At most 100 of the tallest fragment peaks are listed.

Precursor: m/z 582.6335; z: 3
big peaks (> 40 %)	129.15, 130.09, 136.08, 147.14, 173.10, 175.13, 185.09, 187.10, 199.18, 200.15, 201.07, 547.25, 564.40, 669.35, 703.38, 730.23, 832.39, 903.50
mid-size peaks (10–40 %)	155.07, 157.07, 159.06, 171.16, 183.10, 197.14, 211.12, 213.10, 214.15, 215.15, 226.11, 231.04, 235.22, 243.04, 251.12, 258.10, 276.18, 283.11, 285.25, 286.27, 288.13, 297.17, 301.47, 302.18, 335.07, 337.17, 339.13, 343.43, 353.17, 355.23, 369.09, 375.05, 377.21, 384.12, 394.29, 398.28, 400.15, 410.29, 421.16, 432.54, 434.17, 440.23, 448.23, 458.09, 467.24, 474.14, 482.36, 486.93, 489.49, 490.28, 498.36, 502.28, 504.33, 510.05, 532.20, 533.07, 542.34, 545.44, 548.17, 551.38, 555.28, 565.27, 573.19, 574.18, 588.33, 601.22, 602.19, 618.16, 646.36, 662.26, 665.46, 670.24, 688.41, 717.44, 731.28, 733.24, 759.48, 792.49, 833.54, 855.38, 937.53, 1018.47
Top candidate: ASM[+15.9949]QPAQIAEGVGITTR, 0.99
PTMs: oxidation on M3; Formula: C72H124N22O26S; Monoisotopic mass: 1744.8778 Da; Protein: Nuclear mitotic apparatus protein 1 (Numa1, E9Q7G0); Protein's organism: Mus musculus; Measured neutral mass: 1744.879 Da
Peak assignments: 175.13 (y1) | 276.18 (y2) | 377.21 (y3) | 490.28 (y4) | 547.25 (y5) | 646.36 (y6) | 703.38 (y7) | 832.39 (y8) | 903.50 (y9) | 159.06 (b2) | 434.17 (b4) | 730.23 (b7) | 157.07 (y1-H2O) | 258.10 (y2-H2O) | 548.17 (y5 isotope) | 731.28 (b7 isotope) | 833.54 (y8 isotope)

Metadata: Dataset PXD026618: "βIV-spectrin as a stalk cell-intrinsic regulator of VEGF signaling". Sample organism: Mus musculus. Recorded on Orbitrap Fusion Lumos. Fragment masses are of low resolution, good to about 0.5 m/z.